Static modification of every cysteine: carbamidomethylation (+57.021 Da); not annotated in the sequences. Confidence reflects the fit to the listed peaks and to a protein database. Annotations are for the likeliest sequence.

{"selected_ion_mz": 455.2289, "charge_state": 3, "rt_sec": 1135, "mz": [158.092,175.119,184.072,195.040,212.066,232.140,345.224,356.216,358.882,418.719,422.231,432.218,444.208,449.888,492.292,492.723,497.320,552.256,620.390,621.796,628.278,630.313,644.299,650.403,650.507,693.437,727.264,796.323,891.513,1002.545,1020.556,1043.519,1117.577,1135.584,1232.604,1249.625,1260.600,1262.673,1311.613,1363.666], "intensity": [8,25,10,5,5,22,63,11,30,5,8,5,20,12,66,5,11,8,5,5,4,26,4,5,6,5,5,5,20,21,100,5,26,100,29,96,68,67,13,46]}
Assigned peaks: y1 at 175.119 | y2 at 232.140 | y3 at 345.224 | y4 at 492.292 | y5 at 620.390 | y7 at 891.513 | y8 at 1020.556 | y9 at 1135.584 | y10 at 1249.625 | y1-NH3 at 158.092 | y8-H2O at 1002.545 | y9-H2O at 1117.577 | y10-NH3 at 1232.604 | b2-NH3 at 212.066 | b6-NH3 at 727.264 | parent at 1363.666
First choice: NNDERDKFLGR (0.99)
Mods: none; Calculated monoisotopic mass: 1362.6640 Da; Precursor error: +0.6 ppm; Explained intensity: 65%; Backbone bonds with an ion: 9 of 10; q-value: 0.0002; Precursor neutral mass: 1362.665 Da; Order not fixed by the main ion series: R5-D6

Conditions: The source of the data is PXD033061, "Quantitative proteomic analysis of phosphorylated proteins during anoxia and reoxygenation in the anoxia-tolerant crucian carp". Species sampled: Carassius carassius. Recorded for this sample: material: brain; extract: phosphopeptides (TiO2 enrichment). Enzyme: trypsin. Instrument of acquisition: Q Exactive.